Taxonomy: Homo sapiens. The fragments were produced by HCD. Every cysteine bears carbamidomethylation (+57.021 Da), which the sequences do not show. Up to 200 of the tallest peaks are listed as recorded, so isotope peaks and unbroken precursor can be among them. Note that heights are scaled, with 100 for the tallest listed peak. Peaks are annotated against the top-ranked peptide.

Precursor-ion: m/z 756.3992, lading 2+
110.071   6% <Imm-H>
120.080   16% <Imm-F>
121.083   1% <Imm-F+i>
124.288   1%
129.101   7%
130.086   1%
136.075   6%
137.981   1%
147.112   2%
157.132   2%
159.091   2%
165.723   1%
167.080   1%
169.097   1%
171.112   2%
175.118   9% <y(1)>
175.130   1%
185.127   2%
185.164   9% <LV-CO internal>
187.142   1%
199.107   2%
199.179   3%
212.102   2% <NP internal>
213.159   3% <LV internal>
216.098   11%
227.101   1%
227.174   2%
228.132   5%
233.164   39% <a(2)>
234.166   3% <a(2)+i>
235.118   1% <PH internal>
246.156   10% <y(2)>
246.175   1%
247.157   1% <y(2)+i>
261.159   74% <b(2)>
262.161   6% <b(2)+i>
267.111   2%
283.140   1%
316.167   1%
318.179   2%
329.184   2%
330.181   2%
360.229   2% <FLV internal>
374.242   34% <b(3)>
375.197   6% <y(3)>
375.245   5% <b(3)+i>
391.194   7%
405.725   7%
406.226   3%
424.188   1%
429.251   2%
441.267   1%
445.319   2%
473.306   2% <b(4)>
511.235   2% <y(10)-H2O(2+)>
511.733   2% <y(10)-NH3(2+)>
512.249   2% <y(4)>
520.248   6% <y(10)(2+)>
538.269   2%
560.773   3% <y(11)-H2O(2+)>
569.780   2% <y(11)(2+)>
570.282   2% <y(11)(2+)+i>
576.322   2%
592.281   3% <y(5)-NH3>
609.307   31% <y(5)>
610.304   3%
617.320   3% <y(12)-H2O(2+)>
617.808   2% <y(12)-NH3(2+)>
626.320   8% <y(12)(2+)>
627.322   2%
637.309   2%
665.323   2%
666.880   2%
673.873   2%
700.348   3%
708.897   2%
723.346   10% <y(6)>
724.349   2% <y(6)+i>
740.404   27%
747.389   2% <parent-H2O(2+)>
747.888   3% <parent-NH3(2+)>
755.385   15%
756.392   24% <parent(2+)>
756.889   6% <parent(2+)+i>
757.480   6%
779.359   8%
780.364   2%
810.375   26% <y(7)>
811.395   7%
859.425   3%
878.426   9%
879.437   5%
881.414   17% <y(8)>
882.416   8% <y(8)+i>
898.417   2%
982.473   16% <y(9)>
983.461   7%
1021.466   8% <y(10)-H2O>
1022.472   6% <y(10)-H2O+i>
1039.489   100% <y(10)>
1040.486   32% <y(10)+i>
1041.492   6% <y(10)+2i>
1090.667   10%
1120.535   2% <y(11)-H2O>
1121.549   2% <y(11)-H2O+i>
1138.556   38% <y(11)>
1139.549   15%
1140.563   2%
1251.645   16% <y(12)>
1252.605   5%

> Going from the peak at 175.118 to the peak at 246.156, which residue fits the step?
The gap equals 71.038 and corresponds to alanine (A), which has a residue mass of 71.037.

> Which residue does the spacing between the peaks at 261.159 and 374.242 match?
The interval measures 113.083 and matches leucine or isoleucine (L/I), residue mass 113.084.

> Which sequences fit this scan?
LFLVGTASNPHEAR [0.99]

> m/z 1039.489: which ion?
m/z 1039.489 is identified as y(10), representing the last 10 residues (GTASNPHEAR), charge 1+.

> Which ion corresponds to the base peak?
The peak at m/z 1039.489 is y(10): the last 10 residues (GTASNPHEAR), charge 1+.

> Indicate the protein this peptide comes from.
N-acetyllactosaminide beta-1,3-N-acetylglucosaminyltransferase 3 (B3GNT3, Q9Y2A9), residues 144 to 157.

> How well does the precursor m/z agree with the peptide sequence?
By calculation the m/z is 756.4019, which means an error of -3.6 ppm.